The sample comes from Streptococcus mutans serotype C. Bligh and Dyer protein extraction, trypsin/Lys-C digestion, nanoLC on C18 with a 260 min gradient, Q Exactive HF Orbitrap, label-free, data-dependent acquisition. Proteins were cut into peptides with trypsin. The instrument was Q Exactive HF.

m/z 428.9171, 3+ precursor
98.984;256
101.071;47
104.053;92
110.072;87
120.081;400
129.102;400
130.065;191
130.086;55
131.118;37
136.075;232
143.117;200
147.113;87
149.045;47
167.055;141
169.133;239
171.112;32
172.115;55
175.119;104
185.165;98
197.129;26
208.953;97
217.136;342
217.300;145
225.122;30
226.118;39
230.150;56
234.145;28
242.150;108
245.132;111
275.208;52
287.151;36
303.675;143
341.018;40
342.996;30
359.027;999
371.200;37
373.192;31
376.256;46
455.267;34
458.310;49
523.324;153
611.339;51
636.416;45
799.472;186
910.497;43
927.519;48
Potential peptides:
1. IMLQYLFTKK [high, 99%]
Mods: none | Chemical formula: C62H101N13O14S | Theoretical neutral mass: 1283.7312 Da | Precursor mass error: -1.3 ppm | Intensity explained: 40% | Bonds covered: 6 of 9 | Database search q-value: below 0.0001 | Protein: Uncharacterized protein (IGS65_005360, A0AAX1JZQ2) | Position in protein: 58-67 | Organism: Streptococcus mutans
Annotation: 120.081 is F immonium, 129.102 is y1-H2O, 217.136 is a2, 136.075 is Y immonium, 799.472 is y6, 523.324 is y4, 245.132 is b2, 104.053 is M immonium, 147.113 is y1, 130.086 is y1-NH3, 275.208 is y2, 101.071 is Q immonium, 376.256 is y3, 910.497 is y7-NH3, 455.267 is y7-H2O++, 373.192 is internal MLQ